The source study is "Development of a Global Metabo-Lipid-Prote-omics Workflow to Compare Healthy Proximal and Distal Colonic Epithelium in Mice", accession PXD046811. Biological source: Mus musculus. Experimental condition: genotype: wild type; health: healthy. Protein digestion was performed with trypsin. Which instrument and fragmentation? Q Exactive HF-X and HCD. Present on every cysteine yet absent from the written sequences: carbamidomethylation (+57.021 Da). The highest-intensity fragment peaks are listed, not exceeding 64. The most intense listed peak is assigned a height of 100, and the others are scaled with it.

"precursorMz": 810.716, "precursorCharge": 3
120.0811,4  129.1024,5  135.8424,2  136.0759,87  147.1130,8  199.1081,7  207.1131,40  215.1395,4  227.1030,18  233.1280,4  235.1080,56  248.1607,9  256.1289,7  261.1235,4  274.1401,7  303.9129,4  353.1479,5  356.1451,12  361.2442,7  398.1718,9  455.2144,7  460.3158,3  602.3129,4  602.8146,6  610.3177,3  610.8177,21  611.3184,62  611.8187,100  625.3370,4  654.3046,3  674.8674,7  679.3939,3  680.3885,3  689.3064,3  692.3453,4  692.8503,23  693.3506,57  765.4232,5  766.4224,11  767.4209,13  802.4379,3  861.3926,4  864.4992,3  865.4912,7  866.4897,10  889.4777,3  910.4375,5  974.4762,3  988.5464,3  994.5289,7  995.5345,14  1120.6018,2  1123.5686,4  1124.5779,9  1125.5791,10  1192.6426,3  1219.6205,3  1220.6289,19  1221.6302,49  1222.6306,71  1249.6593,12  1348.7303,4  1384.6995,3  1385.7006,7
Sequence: IEDPYAISFSPWNPSVHDEAR, probability 60%; something unlisted, probability 40%
Observed mass: 2429.126 Da
Marked peaks:
120.0811,4(imm(F))  129.1024,5(?)  135.8424,2(?)  136.0759,87(imm(Y))  147.1130,8(?)  199.1081,7(?)  207.1131,40(?)  215.1395,4(a2)  227.1030,18(?)  233.1280,4(?)  235.1080,56(?)  248.1607,9(?)  256.1289,7(?)  261.1235,4(?)  274.1401,7(?)  303.9129,4(?)  353.1479,5(?)  356.1451,12(?)  361.2442,7(?)  398.1718,9(?)  455.2144,7(b4)  460.3158,3(?)  602.3129,4(?)  602.8146,6(?)  610.3177,3(?)  610.8177,21(?)  611.3184,62(?)  611.8187,100(?)  625.3370,4(?)  654.3046,3(y11²⁺)  674.8674,7(?)  679.3939,3(?)  680.3885,3(?)  689.3064,3(b6)  692.3453,4(?)  692.8503,23(?)  693.3506,57(?)  765.4232,5(?)  766.4224,11(?)  767.4209,13(?)  802.4379,3(?)  861.3926,4(?)  864.4992,3(?)  865.4912,7(?)  866.4897,10(?)  889.4777,3(?)  910.4375,5(y8)  974.4762,3(?)  988.5464,3(?)  994.5289,7(?)  995.5345,14(?)  1120.6018,2(?)  1123.5686,4(?)  1124.5779,9(?)  1125.5791,10(?)  1192.6426,3(?)  1219.6205,3(?)  1220.6289,19(?)  1221.6302,49(?)  1222.6306,71(?)  1249.6593,12(?)  1348.7303,4(?)  1384.6995,3(?)  1385.7006,7(?)
Likely co-fragmented peptide: SSVVGGFVSHYLLEK/2 at m/z 811.44, with y1 147.1130, b3 274.1401, y7 889.4777, y8 988.5464, y10 1192.6426, y11 1249.6593, y12 1348.7303